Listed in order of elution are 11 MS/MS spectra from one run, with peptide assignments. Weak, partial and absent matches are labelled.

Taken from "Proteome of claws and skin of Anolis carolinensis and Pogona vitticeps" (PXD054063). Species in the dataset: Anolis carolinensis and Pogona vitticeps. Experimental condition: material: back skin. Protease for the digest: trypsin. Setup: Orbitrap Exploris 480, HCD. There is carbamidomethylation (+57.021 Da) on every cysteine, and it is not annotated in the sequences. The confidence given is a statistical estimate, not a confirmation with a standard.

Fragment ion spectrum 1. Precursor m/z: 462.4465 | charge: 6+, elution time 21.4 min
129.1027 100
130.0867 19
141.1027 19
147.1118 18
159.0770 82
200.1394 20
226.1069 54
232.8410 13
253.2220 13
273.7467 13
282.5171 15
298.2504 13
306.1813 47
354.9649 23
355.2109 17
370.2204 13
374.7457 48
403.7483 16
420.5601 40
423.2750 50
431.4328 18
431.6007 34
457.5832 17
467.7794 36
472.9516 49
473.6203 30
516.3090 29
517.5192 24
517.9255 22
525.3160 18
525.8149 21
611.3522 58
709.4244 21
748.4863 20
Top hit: DAPVKRPVAPPPKPAAKPAAAKPAGPAAK - 90%
Formula: C127H213N37O32
Precursor error: +6.3 ppm
Matched intensity: 55%
Backbone bonds with an ion: 8 of 28
Protein match: Calglandulin (LOC110074831, A0A6J0T4W3)
Matched peaks:
- y1-H2O+, 129.10
- a2+, 159.08
- y7+, 611.35
- y16+++, 472.95
- y7++, 306.18
- b9++, 467.78
- y27^6 iso1, 431.60
- b10++, 516.31
- y12++ iso1, 525.81
- y2-H2O+, 200.14
- y1-NH3+, 130.09
- y27^6, 431.43
- y1+, 147.11
- y12++, 525.32
- y8++, 370.22

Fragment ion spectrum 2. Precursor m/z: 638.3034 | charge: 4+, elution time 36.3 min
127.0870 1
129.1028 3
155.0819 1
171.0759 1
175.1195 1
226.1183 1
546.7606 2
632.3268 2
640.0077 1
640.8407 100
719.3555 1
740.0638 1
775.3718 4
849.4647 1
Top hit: KNGDLQALDNPEYHNNSQNGPPK - 55% / another sequence or form - 45%
Matched peaks:
- y1-H2O+, 129.10
- y10++, 546.76
- b2-NH3+, 226.12

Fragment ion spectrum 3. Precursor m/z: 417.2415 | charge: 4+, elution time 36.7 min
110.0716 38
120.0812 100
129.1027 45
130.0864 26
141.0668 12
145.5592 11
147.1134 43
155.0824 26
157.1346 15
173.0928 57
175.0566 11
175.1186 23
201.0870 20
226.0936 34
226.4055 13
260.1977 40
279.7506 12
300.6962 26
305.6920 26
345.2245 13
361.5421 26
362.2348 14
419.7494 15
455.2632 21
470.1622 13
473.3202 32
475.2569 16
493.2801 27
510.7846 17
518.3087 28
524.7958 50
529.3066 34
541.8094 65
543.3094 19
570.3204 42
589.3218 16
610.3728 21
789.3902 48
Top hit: ALRTSVEADIHGLRK - 99%
Formula: C71H124N24O22
Precursor error: +2.8 ppm
Matched intensity: 32%
Backbone bonds with an ion: 7 of 14
Matched peaks:
- y1-H2O+, 129.10
- y1+, 147.11
- imm(H), 110.07
- b5+, 529.31
- y4+, 473.32
- y5++, 305.69
- y1-NH3+, 130.09
- y8++, 455.26
- y5+, 610.37
- y9-H2O++, 510.78
- y7++, 419.75
- a2+, 157.13
- y6++, 362.23

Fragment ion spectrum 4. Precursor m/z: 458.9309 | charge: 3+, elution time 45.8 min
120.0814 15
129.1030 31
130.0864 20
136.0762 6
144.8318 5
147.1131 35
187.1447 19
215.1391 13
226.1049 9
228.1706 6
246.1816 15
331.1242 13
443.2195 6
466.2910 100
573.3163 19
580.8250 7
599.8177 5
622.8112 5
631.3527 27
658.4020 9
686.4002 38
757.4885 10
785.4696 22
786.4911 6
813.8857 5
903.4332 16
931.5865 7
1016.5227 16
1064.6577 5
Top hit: ITNDPRTAFIVK - 98%
Formula: C62H103N17O18
Precursor error: +3.0 ppm
Matched intensity: 76%
Backbone bonds with an ion: 6 of 11
Protein match: Collagen alpha-3(VI) chain isoform X2 (COL6A3, A0A6J0UD58)
Matched peaks:
- y8++, 466.29
- int PRTAFI, 686.40
- y1+, 147.11
- y1-H2O+, 129.10
- y11++, 631.35
- y1-NH3+, 130.09
- int PRTAF, 573.32
- a2+, 187.14
- b9+, 1016.52
- y2+, 246.18
- imm(F), 120.08
- int TND, 331.12
- b2+, 215.14
- y10++, 580.83
- y2-H2O+, 228.17

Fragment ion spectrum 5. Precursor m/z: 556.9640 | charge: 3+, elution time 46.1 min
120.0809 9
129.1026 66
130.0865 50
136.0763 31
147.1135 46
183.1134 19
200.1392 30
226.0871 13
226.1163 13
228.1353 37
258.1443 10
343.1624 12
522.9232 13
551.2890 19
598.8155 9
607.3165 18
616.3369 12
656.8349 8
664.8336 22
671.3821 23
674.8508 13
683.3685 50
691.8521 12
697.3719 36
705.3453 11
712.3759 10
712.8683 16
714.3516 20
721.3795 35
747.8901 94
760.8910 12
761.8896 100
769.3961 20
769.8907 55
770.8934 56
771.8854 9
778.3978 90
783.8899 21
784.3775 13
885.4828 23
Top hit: LNIDRLYREGYEK - 98%
Formula: C74H117N21O23
Precursor error: +4.2 ppm
Matched intensity: 62%
Backbone bonds with an ion: 6 of 12
Protein match: Nebulin isoform X1 (NEB, A0ABM5F1Q5)
Matched peaks:
- b12++, 761.89
- y12++, 778.40
- y1-H2O+, 129.10
- y12-NH3++, 769.89
- y1-NH3+, 130.09
- y1+, 147.11
- b2+, 228.14
- b11++, 697.37
- y11++, 721.38
- imm(Y), 136.08
- a2+, 200.14
- y10++, 664.83
- y12-H2O++, 769.40
- precursor-NH3+++, 551.29
- y9++, 607.32
- y11-NH3++, 712.87
- int NID, 343.16
- y11-H2O++, 712.38
- y2-H2O+, 258.14
- y9-NH3++, 598.82

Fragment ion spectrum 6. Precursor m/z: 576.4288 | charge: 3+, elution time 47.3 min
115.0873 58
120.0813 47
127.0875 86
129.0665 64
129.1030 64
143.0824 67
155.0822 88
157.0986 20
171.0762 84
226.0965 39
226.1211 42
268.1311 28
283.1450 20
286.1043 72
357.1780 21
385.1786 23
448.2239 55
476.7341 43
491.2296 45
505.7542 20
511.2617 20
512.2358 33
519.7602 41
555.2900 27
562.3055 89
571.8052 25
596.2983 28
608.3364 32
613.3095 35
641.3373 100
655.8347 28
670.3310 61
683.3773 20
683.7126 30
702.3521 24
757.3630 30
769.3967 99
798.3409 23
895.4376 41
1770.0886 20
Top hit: unassigned

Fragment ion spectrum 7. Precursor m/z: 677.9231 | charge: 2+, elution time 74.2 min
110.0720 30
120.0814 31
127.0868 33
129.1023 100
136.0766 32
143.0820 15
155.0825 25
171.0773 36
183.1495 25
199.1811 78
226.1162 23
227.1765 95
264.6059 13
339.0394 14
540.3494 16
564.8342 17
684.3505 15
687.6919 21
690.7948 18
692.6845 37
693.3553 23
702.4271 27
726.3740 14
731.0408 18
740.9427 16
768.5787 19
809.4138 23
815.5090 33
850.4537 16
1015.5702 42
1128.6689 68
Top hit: ILLAELEQLKGK - 90%
Formula: C62H111N15O18
Precursor error: +6.3 ppm
Matched intensity: 49%
Backbone bonds with an ion: 4 of 11
Protein match: Vimentin (VIM, A0A6J0UNM8)
Matched peaks:
- y1-H2O+, 129.10
- b2+, 227.18
- a2+, 199.18
- y10+, 1128.67
- y9+, 1015.57
- y7+, 815.51
- y6+, 702.43
- y10++, 564.83
- b5+, 540.35

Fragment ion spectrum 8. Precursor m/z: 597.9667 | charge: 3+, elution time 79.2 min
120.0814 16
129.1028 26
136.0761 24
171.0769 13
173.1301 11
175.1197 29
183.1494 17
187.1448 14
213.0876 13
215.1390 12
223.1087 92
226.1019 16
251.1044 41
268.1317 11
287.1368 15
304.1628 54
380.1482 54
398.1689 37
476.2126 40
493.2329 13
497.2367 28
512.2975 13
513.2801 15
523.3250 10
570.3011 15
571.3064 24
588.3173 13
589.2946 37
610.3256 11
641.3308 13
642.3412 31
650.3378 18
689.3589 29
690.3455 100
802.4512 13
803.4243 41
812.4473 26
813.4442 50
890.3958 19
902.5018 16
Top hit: no confident match

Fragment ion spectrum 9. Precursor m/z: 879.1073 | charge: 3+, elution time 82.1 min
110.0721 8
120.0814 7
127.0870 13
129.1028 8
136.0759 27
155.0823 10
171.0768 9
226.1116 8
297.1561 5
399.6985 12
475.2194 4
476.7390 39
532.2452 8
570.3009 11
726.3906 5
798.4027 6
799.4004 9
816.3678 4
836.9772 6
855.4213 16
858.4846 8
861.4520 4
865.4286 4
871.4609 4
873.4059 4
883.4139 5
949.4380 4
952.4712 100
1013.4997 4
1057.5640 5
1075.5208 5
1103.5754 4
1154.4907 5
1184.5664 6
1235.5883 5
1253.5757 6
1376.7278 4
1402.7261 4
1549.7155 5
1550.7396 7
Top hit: none found

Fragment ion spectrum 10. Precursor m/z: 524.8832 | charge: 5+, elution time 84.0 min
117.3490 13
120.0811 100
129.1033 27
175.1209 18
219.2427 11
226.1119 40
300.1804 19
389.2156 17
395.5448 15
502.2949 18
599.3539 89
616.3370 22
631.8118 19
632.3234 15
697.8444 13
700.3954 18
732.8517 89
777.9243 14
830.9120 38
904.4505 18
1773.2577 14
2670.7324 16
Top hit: KLNYKEHDFSMAPVFITPLVDR - 90%
Formula: C121H186N30O33S
Precursor error: +10.6 ppm
Matched intensity: 69%
Backbone bonds with an ion: 9 of 21
Protein match: Myosin-binding protein C, fast-type isoform X1 (MYBPC2, A0A6J0UT60)
Matched peaks:
- imm(F), 120.08
- b12++, 732.85
- y5+, 599.35
- b14++, 830.91
- y5++, 300.18
- b10++, 631.81
- b15++, 904.45
- y6+, 700.40
- y4+, 502.29
- y1+, 175.12
- y3+, 389.22

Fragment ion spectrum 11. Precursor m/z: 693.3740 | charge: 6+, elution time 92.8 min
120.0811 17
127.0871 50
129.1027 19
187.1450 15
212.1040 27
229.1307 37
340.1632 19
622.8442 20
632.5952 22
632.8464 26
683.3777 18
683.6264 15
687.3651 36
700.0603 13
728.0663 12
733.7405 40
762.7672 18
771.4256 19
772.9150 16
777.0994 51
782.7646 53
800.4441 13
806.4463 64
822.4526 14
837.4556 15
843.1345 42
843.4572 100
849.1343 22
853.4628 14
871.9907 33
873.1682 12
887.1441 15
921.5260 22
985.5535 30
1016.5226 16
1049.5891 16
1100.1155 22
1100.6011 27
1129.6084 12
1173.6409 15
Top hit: unassigned